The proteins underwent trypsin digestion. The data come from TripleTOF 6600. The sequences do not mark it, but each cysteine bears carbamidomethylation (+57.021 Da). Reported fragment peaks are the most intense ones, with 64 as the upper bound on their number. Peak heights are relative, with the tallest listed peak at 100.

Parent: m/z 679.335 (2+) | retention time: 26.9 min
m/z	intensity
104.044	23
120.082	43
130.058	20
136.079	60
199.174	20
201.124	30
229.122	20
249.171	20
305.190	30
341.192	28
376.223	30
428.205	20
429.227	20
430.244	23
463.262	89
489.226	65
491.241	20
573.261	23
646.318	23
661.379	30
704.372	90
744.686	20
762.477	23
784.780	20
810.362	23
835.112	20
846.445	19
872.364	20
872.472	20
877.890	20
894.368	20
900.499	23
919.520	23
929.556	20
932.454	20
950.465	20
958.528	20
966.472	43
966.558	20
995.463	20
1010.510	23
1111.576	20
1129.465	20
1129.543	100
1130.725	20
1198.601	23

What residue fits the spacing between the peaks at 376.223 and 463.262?
A residue mass of 87.032, that of serine (S), matches the observed gap of 87.039.

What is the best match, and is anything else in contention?
EVYDFLQSASAK
Match probability: 0.99

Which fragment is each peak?
120.082 → imm. F
136.079 → imm. Y
201.124 → a2
229.122 → b2
305.190 → y3
376.223 → y4
463.262 → y5
704.372 → y7
966.472 → y9
1111.576 → y10-H2O
1129.543 → y10